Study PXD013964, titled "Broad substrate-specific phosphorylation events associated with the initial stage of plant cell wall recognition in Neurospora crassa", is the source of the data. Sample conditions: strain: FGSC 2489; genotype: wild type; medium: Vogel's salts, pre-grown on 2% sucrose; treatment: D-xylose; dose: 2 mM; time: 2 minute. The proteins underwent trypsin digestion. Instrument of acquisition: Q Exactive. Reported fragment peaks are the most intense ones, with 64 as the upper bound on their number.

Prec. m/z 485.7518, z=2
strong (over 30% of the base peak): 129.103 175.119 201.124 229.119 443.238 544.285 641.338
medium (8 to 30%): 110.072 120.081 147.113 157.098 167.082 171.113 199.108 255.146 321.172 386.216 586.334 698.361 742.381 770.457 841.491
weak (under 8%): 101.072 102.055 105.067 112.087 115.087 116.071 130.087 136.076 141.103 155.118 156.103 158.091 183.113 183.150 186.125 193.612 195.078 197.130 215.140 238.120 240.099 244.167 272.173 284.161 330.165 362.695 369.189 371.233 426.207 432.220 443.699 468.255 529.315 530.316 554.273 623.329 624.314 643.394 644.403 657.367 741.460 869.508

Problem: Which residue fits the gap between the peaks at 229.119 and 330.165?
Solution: The residue matching the gap of 101.046 is threonine (T), residue mass 101.048.

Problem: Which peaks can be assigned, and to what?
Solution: y1 at 175.119 | y4 at 386.216 | y5 at 443.238 | y6 at 544.285 | y7 at 641.338 | y7²⁺ at 321.172 | y8 at 742.381 | b2 at 229.119 | b3 at 330.165 | y1-NH3 at 158.091 | y4-NH3 at 369.189 | y5-NH3 at 426.207 | y7-H2O at 623.329 | y7-NH3 at 624.314 | y8-H2O²⁺ at 362.695 | a2 at 201.124 | int TP-CO at 171.113 | int IT-H2O at 197.130 | int TP at 199.108 | int IT at 215.140 | immonium R-NH3 at 112.087

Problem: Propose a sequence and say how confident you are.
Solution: DITPTGPGGR (0.99)

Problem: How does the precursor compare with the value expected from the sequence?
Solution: The deviation from the calculated m/z of 485.7513 is +1.1 ppm.

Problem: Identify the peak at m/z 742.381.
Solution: m/z 742.381 = y8; the last 8 residues (TPTGPGGR), charge 1+.